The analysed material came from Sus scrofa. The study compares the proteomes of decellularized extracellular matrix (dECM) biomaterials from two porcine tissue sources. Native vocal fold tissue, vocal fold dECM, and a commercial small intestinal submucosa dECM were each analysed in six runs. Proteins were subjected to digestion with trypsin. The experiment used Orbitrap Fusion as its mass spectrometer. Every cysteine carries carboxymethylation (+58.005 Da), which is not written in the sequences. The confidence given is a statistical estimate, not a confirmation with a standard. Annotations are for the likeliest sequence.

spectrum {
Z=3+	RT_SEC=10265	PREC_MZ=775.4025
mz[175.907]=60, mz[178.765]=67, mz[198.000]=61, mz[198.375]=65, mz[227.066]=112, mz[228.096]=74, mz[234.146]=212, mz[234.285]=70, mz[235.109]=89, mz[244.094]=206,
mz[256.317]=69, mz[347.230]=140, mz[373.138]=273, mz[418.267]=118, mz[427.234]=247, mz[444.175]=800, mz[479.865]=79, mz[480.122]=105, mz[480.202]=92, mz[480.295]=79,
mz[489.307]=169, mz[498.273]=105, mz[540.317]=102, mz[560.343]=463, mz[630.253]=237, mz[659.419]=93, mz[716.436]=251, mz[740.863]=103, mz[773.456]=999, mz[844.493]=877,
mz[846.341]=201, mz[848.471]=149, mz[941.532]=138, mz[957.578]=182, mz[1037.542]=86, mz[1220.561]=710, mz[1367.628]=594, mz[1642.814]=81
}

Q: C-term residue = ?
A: That is lysine (K).

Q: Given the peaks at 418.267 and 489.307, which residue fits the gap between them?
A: The match is alanine (A): gap 71.040, residue mass 71.037.

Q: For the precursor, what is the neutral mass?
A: 2323.186 Da, from (m/z − 1.00728) × 3.

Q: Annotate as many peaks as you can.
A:
y(2) +SK: 234.146
y(3) +I: 347.230
y(4) +A: 418.267
y(5) +A: 489.307
y(6) +A: 560.343
y(7) +V: 659.419
y(8) +G: 716.436
y(9) +G: 773.456
y(10) +A: 844.493
y(11) +L: 957.578
b(3) +(ac)-SDQ: 373.138
b(4) +A: 444.175
b(5) +W: 630.253
b(10): 1220.561
b(11) +F: 1367.628
b(12)++ +L: 740.863
b(2)-H2O: 227.066
b(7)-H2O: 846.341
int SF: 235.109
int DQ: 244.094

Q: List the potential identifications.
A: (ac)-SDQAWSFLKDFLAGGVAAAISK
Probability correct: 99%

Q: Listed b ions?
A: b3, b4, b5, b10, b11 and b12.